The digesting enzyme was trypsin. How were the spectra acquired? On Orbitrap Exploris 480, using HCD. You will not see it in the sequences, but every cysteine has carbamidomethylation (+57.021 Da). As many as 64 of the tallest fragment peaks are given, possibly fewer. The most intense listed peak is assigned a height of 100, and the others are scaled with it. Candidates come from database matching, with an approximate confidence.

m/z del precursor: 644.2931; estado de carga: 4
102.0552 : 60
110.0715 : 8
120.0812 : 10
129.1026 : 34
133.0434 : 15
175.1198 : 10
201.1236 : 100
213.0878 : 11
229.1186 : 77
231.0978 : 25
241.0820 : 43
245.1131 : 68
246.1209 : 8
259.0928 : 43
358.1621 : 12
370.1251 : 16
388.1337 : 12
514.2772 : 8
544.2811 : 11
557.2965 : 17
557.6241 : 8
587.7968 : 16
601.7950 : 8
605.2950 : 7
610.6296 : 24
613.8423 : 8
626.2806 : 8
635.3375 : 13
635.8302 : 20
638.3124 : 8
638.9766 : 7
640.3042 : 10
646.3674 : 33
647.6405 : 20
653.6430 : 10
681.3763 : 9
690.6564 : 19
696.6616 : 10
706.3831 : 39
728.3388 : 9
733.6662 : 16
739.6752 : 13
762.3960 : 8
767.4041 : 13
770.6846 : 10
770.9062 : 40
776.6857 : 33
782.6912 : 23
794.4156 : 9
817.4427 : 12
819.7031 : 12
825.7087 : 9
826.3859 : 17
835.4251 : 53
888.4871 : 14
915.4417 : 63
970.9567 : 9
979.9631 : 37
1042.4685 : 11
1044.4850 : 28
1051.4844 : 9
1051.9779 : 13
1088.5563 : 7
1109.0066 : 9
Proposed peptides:
1) VEEEEECEEGQIPRPRPQHPE - 0.99
Theoretical neutral mass: 2573.1452 Da | Error: -0.8 ppm | Share of listed intensity explained: 66% | Backbone bonds with an ion: 12 of 20 | Peptide ends: one end was not made by the enzyme
What each peak is:
a(2): 201.12
b(2): 229.12
y(2): 245.11
y(15)^2: 915.44
immonium E: 102.06
y(14)^2: 835.43
internal EE: 259.09
internal EE-H2O: 241.08
y(13)^2: 770.91
y(12)^2: 706.38
y(16)^2: 979.96
y(17)^2: 1044.49
internal EE-CO: 231.10
y(15)^3: 610.63
y(19)^3: 782.69
y(9)^2: 557.30
internal EEE-H2O: 370.13
immonium C(cam): 133.04
y(18)^3: 739.68
b(3): 358.16
internal EEE: 388.13
y(17)^3: 696.66
y(16)^3: 653.64
y(20)^3: 825.71
y(18)^2: 1109.01
y(16)-H2O^2: 970.96
y(10)^2: 613.84
y(13)^3: 514.28
y(13)-NH3^2: 762.40
immonium H: 110.07